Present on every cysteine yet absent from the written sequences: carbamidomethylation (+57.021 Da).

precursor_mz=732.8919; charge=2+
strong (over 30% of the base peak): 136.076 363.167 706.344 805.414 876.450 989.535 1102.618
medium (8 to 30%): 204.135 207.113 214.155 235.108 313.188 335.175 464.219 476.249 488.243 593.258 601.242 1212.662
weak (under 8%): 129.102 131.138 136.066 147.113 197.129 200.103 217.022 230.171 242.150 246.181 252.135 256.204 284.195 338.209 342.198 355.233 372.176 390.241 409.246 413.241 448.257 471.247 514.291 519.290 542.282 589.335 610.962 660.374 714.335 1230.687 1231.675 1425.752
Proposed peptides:
1) YAQLLAVIEEMGK 0.99
Molecular formula: C66H109N15O20S | Monoisotopic mass: 1463.7694 Da | Share of listed intensity explained: 88% | Protein: SFRICE_022211 (SFRICE_022211, A0A2H1WR16) | Species: Spodoptera frugiperda | Residues whose order the peaks leave open: Y1-A2
Ion assignments: 129.102 -> y1-H2O | 136.076 -> Imm-Y | 147.113 -> y1 | 200.103 -> internal AQ | 204.135 -> y2 | 207.113 -> a2 | 214.155 -> internal QL-CO | 235.108 -> b2 | 242.150 -> internal QL | 284.195 -> internal LAV | 313.188 -> internal AQL | 335.175 -> y3 | 355.233 -> internal QLL | 363.167 -> b3 | 372.176 -> internal IEE | 413.241 -> internal AVIE | 448.257 -> a4 | 464.219 -> y4 | 471.247 -> internal VIEE | 476.249 -> b4 | 589.335 -> b5 | 593.258 -> y5 | 660.374 -> b6 | 706.344 -> y6 | 805.414 -> y7 | 876.450 -> y8 | 989.535 -> y9 | 1102.618 -> y10 | 1212.662 -> y11-H2O | 1230.687 -> y11

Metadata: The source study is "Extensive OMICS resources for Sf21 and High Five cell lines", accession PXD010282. Species in the dataset: Spodoptera frugiperda and Trichoplusia ni. Experimental condition: strain: High Five; material: cells; extract: tryptic peptides, high pH reversed-phase prefractionated; method: MaxQuant Andromeda peak list, HCD FTMS. Protein digestion was performed with trypsin. Processing: isotope clusters collapsed and converted to charge 1; other peaks left as measured.